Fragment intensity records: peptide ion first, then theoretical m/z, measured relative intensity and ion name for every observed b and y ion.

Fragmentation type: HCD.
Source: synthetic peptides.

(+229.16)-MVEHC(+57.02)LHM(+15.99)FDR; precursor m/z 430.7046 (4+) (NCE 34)
175.119	69	y1
290.146	30	y2
361.158	8	y5^2
361.211	100	b1
363.694	43	b4^2
377.832	3	y8^3
379.523	21	b7^3
417.700	2	y6^2
437.214	78	y3
443.709	56	b5^2
460.279	93	b2
497.715	7	y7^2
500.251	12	b6^2
566.245	8	y8^2
568.781	12	b7^2
584.250	15	y4
589.322	100	b3
721.309	7	y5
726.381	19	b4
834.393	3	y6
886.411	8	b5
999.495	8	b6

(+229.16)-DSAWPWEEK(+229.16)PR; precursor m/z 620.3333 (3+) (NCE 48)
175.119	28	y1
272.172	29	y2
315.218	3	y3^2
345.197	45	b1
379.740	4	y4^2
432.229	87	b2
503.266	100	b3
537.301	1	y6^2
585.827	7	y7^2
629.430	7	y3
689.346	27	b4
758.472	6	y4
786.398	1	b5
887.515	5	y5
1073.594	5	y6
1170.647	11	y7

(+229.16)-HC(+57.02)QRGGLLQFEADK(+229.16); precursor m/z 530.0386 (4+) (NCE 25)
246.155	3	y2^2
281.674	4	y3^2
346.195	1	y4^2
376.276	19	y1
384.548	2	b8^3
419.729	4	y5^2
427.235	23	b9^3
476.257	3	b10^3
491.303	34	y2
519.272	7	b11^3
519.777	11	b7^2
530.965	69	y12^3
562.340	59	y3
576.319	35	b8^2
640.348	100	b9^2
691.382	15	y4
713.882	36	b10^2
778.404	21	b11^2
838.451	9	y5

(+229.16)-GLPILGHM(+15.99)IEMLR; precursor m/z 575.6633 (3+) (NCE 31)
175.119	30	y1
287.192	4	b1
288.203	7	y2
400.276	85	b2
419.243	16	y3
459.292	55	b7^2
473.236	47	y7^2
497.328	8	b3
501.747	23	y8^2
532.810	40	b8^2
548.286	25	y4
558.289	17	y9^2
589.352	7	b9^2
610.413	100	b4
653.873	14	b10^2
661.370	51	y5
663.357	9	y11^2
719.393	5	b11^2
719.899	10	y12^2
723.497	33	b5
780.518	76	b6
808.406	31	y6
945.464	4	y7
1002.486	11	y8
1115.570	4	y9

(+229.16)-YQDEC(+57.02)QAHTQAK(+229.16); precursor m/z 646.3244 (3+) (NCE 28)
376.276	26	y1
407.243	63	y5^2
442.761	15	y6^2
447.313	51	y2
575.371	56	y3
631.277	83	b8^2
636.319	33	b3
651.327	17	y9^2
676.419	100	y4
681.801	47	b9^2
745.830	20	b10^2
765.362	32	b4
781.349	20	b11^2
813.478	36	y5
1053.451	26	b6
1124.488	63	b7

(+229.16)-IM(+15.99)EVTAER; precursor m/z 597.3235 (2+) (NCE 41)
175.119	100	y1
304.162	5	y2
343.254	31	b1
375.199	15	y3
476.246	7	y4
490.290	5	b2
575.315	24	y5
619.332	12	b3
704.357	13	y6
718.401	5	b4
819.448	5	b5
890.485	3	b6

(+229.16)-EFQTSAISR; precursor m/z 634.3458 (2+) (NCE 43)
175.119	86	y1
262.151	16	y2
317.680	5	y6^2
359.213	50	b1
375.235	6	y3
446.272	6	y4
506.281	30	b2
533.304	11	y5
634.340	100	b3
735.387	20	b4
762.410	11	y7
822.419	39	b5
893.457	30	b6
909.479	24	y8
1093.573	9	b8

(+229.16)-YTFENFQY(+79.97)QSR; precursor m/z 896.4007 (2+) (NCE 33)
175.119	45	y1
262.151	15	y2
390.210	15	y3
393.234	100	b1
494.281	65	b2
633.239	17	y4
641.350	35	b3
761.298	12	y5
770.392	53	b4
884.435	63	b5
908.366	28	y6
1022.409	40	y7
1031.504	32	b6
1151.452	15	y8
1159.562	31	b7
1298.520	31	y9
1399.568	47	y10
1402.592	12	b8
1530.650	6	b9

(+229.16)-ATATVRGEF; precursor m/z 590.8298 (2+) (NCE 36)
166.086	38	y1
295.129	2	y2
301.207	49	b1
352.150	3	y3
402.255	24	b2
415.258	91	b6^2
443.769	13	b7^2
473.292	38	b3
508.290	67	b8^2
574.340	100	b4
607.320	9	y5
673.408	57	b5
708.367	12	y6
779.405	24	y7
880.452	64	y8

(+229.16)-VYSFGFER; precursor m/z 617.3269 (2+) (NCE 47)
175.119	100	y1
304.162	9	y2
329.239	60	b1
451.230	5	y3
492.302	37	b2
508.251	10	y4
579.334	58	b3
655.320	6	y5
726.402	15	b4
742.352	9	y6
783.424	29	b5
905.415	10	y7

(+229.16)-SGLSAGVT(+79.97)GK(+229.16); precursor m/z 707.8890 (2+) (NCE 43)
317.202	53	b1
374.224	100	b2
376.276	98	y1
433.297	98	y2
487.308	84	b3
574.340	96	b4
645.377	54	b5
702.398	81	b6
801.467	20	b7

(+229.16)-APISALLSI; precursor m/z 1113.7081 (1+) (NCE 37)
219.134	3	y2
301.207	100	b1
398.260	24	b2
511.344	26	b3
598.376	54	b4
669.413	67	b5
782.497	36	b6
895.581	8	b7
982.613	2	b8

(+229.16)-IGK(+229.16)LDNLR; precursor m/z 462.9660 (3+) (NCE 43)
175.119	100	y1
288.203	12	y2
343.254	21	b1
379.270	40	b3^2
400.276	7	b2
402.246	84	y3
435.812	15	b4^2
493.326	81	b5^2
517.273	9	y4
522.822	16	y7^2
550.347	33	b6^2
630.357	5	y5
1044.636	2	y7